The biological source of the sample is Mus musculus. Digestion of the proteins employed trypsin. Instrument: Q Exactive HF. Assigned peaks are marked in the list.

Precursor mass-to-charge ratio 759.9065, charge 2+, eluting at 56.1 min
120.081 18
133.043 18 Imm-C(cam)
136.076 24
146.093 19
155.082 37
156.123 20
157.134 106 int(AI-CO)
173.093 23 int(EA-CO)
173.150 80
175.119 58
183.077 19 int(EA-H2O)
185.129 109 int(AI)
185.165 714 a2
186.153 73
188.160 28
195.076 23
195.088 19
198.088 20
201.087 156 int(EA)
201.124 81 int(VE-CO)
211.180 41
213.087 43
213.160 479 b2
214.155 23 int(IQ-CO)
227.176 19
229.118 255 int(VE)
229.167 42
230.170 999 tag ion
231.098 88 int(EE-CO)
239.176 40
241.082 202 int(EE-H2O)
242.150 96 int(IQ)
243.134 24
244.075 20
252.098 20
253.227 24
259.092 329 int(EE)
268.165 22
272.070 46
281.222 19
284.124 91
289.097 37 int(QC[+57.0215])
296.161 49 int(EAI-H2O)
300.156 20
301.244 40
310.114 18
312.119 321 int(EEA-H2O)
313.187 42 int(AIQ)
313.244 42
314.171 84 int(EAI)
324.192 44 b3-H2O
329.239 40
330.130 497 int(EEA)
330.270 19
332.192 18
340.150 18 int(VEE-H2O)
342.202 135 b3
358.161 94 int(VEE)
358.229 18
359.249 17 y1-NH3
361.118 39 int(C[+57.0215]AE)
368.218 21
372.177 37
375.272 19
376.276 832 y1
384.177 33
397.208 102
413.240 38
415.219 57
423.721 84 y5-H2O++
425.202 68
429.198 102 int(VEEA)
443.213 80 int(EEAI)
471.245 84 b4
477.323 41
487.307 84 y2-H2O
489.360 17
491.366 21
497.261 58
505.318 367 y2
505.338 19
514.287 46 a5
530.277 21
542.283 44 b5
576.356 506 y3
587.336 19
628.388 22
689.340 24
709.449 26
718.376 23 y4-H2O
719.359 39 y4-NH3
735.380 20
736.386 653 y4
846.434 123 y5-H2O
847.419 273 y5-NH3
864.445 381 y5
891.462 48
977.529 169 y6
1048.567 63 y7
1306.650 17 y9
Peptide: LVEEAIQC[+57.0215]AEK[+229.1629]
Reliability: secure
Next best: none
Chemical formula: C62[13C]4H112N15[15N]O22S; Calculated mass: 1517.7962 Da; Mass error: +1.5 ppm; Share of listed intensity explained: 83%; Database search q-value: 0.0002; Source protein: Enoyl-CoA hydratase, mitochondrial (Echs1, Q8BH95); Protein's organism: Mus musculus; Measured neutral mass: 1517.798 Da